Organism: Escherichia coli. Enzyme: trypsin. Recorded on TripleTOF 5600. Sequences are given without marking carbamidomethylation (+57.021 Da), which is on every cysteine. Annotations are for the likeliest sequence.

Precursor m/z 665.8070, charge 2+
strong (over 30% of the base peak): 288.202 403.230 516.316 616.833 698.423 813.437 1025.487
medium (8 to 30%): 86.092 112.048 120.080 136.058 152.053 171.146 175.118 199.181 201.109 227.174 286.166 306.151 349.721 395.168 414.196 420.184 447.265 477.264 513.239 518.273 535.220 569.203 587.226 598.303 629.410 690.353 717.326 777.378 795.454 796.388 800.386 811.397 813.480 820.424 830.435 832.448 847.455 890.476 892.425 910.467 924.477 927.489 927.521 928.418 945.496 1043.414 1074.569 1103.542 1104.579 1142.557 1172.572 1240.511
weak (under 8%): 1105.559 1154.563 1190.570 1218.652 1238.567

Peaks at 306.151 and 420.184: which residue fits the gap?
The gap is 114.033, which matches asparagine (N), residue mass 114.043.

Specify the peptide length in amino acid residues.
The peptide is 11 residues long.

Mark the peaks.
y1+ +R: 175.118
y2+ +I: 288.202
y3+ +D: 403.230
y4+ +L: 516.316
y5+ +L: 629.410
y6+ +S(+79.97): 796.388
y8+ +ND: 1025.487
y8++: 513.239
b3+ +TGF: 306.151
b4+ +N: 420.184
b5+ +D: 535.220
b9+: 1043.414
y6-H3PO4+: 698.423
y7-H3PO4+: 813.437
y8-H3PO4+: 927.489
y9-H3PO4+: 1074.569
b7-H3PO4+: 717.326
internal LL-CO: 199.181
internal LL: 227.174
immonium F: 120.080

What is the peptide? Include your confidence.
TGFNDS(+79.97)LLDIR [near certain, 99%]

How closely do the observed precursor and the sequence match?
From the calculated m/z, 665.8056, an error of +2.1 ppm follows.

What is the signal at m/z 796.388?
Ion y6+ is the peak at m/z 796.388: the last 6 residues (SLLDIR), charge 1+.